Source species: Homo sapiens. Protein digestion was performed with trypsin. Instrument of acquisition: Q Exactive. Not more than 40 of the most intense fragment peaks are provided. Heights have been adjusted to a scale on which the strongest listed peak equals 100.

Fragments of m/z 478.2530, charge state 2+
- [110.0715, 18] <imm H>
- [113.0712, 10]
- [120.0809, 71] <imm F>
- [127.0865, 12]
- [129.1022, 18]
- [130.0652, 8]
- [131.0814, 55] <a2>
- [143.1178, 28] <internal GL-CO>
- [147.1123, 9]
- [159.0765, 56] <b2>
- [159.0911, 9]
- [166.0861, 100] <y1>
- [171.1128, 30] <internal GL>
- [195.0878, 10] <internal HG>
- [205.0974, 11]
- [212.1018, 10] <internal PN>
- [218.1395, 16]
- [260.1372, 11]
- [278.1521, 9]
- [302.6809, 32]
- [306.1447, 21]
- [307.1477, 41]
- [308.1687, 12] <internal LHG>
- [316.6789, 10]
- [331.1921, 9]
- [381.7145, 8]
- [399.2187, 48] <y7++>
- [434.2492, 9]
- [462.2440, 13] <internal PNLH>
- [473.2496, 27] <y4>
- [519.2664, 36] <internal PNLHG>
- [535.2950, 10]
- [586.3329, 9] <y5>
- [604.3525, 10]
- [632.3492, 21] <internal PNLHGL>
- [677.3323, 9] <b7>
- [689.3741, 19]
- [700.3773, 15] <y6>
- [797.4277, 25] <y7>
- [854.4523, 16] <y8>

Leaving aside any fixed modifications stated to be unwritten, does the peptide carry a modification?
The answer is no.

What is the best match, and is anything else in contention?
1. TGPNLHGLF [high, 99%]

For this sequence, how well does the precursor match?
Expected m/z 478.2534; deviation -0.9 ppm.